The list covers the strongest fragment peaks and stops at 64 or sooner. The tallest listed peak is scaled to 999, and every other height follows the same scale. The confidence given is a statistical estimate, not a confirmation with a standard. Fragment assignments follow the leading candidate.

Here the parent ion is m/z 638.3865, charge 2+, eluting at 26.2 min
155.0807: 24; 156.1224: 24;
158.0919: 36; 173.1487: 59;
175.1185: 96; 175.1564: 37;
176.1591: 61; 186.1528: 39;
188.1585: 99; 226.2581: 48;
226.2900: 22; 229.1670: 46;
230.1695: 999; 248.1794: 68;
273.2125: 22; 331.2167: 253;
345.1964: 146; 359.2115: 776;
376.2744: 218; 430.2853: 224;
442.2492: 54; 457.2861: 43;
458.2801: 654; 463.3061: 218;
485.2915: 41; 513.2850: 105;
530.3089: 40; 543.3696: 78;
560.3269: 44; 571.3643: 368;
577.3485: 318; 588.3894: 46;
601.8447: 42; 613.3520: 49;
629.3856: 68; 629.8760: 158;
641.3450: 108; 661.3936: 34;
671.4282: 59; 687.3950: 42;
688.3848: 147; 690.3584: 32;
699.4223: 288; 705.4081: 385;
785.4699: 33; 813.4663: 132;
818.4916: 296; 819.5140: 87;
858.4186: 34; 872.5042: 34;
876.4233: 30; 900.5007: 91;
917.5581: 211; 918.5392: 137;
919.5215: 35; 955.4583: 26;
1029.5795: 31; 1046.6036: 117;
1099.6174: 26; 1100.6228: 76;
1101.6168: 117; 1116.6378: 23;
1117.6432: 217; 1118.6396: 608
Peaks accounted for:
376.27,y1 +K(tmt)
463.31,y2 +S
577.35,y3 +N
705.41,y4 +Q
818.49,y5 +I
917.56,y6 +V
359.21,b1 +(tmt)-E
458.28,b2 +V
571.36,b3 +I
699.42,b4 +Q
813.47,b5 +N
900.50,b6 +S
560.33,y3-NH3
687.40,y4-H2O
688.38,y4-NH3
331.22,a1
430.29,a2
543.37,a3
671.43,a4
785.47,a5
872.50,a6
629.39,precursor-H2O(2+)
629.88,precursor-NH3(2+)
230.17,whole tag
Proposed peptides: {"(tmt)-EVIQNSK(tmt)": "confident, 99%"}
Mods: a TMT 6/10/11-plex tag on the N-terminus and a TMT 6/10/11-plex tag on K7
Monoisotopic mass: 1274.7600 Da
Error: -1.2 ppm
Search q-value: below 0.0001
Residues the ladder does not order: none

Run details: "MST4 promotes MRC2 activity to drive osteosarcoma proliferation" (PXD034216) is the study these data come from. organism=Homo sapiens. Recorded for this sample: strain: SaOS-2; material: osteosarcoma cells; tmt mix: MST4 overexpression and empty vector control, three replicates each. Protein cleavage by trypsin. Data were collected with HCD fragmentation on Orbitrap Fusion.